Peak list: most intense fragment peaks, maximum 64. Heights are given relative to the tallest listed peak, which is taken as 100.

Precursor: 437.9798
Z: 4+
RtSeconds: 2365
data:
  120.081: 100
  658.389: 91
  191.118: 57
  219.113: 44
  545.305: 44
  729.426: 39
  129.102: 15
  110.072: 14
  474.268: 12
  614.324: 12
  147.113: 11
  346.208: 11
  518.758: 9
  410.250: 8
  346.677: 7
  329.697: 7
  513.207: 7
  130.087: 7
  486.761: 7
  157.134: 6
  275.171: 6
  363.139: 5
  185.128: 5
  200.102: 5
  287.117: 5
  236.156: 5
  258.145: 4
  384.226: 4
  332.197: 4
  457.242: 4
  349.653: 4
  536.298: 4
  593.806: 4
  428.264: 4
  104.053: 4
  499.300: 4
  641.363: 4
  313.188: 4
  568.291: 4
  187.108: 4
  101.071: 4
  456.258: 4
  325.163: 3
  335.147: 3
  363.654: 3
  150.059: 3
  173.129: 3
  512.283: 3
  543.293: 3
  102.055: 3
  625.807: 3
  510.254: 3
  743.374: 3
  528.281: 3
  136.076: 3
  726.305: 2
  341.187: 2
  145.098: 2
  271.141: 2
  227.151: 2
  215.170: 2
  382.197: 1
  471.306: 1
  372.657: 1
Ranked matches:
- LRGTADVTRDLQEM[Oxidation]K [90%]
Explained intensity: 17%; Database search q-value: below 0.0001; Order not shown by the fragments: L1-T4, T8-D10, L11-M14
Peak labels:
147.113,y1
518.758,y8 2+
568.291,y9 2+
625.807,y10 2+
428.264,b4
499.300,b5
614.324,b6
543.293,b10 2+
129.102,y1-H2O
130.087,y1-NH3
486.761,y8-CH4SO 2+
510.254,y8-NH3 2+
536.298,y9-CH4SO 2+
593.806,y10-CH4SO 2+
410.250,b4-H2O
471.306,a5
101.071,imm Q
102.055,imm E
104.053,imm M

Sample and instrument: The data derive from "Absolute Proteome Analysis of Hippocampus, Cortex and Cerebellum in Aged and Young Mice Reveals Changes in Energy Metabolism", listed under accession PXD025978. The sample analysed here came from Mus musculus. Recorded for this sample: strain: C57BL/10J; extract: SDS lysate, MED FASP LysC and trypsin digest. The digesting enzyme was trypsin. Measured on Q Exactive HF (HCD).